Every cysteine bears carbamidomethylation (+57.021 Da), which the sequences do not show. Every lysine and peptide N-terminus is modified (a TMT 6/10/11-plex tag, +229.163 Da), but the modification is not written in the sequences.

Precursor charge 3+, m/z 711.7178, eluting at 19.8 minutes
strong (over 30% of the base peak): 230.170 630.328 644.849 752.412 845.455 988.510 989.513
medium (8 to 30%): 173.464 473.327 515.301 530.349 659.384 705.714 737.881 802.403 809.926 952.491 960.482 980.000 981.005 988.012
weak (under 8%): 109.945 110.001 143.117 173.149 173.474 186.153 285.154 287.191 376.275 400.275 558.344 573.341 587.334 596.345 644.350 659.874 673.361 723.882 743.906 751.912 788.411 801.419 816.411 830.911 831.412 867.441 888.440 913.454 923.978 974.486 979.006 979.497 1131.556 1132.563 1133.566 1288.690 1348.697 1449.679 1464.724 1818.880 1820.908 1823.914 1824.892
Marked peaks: 376.28 = y1; 473.33 = y2; 530.35 = y3; 845.46 = y6; 960.48 = y7; 752.41 = y9++; 809.93 = y10++; 867.44 = y11++; 923.98 = y12++; 287.19 = b1; 400.28 = b2; 515.30 = b3; 630.33 = b4; 816.41 = b5; 587.33 = b6++; 1288.69 = b7; 644.85 = b7++; 673.36 = b8++; 737.88 = b9++; 802.40 = b10++; 830.91 = b11++; 743.91 = y9-NH3++; 801.42 = y10-NH3++; 788.41 = a5; 705.71 = precursor-H2O+++; 230.17 = whole tag; 831.41 = b11++ 13C
Peptide call: GLDDWKDGEEGPK
Confidence: high
Calculated mass: 2132.1358 Da; Error: -2.0 ppm; Bonds covered: 12 of 12; Neutral mass: 2132.132 Da; Residues whose order the peaks leave open: none

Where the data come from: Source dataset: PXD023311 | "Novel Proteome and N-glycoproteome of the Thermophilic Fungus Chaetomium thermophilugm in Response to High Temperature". The sample was prepared from Thermochaetoides thermophila. The sample: strain: CGMCC 3.17990; material: mycelium; medium: CCM medium; time: 3 days growth; temperature: 30, 50 and 55 °C mixed in one TMT set; fraction: 6. The peptides result from digestion with trypsin. Acquired on Q Exactive Plus with HCD.